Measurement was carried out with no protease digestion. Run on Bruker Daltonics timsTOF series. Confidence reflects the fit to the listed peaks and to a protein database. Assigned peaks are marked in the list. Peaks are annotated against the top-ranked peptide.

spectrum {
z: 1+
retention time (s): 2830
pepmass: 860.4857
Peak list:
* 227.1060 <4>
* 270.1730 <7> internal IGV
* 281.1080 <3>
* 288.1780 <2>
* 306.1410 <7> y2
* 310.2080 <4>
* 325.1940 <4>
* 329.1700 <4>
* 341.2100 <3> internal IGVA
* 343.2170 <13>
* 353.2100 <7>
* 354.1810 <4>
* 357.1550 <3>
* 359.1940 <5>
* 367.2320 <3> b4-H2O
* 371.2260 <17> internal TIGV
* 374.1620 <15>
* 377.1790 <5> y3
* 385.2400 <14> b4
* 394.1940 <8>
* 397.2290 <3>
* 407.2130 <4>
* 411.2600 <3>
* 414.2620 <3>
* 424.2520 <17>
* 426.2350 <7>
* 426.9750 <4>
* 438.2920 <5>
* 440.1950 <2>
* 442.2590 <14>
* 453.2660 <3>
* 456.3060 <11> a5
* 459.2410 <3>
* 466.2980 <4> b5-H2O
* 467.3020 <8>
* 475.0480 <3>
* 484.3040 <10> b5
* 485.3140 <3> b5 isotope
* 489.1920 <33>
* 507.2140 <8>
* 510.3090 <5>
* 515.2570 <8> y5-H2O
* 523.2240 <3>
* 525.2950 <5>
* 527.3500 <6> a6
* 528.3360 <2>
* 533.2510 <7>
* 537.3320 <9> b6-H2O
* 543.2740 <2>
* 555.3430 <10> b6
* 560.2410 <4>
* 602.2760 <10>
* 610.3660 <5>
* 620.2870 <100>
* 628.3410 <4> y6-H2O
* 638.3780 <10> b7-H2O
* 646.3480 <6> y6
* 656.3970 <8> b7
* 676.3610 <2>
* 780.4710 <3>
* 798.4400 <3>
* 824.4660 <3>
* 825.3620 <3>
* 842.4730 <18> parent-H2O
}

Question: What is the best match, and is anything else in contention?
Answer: ITIGVATW, 99%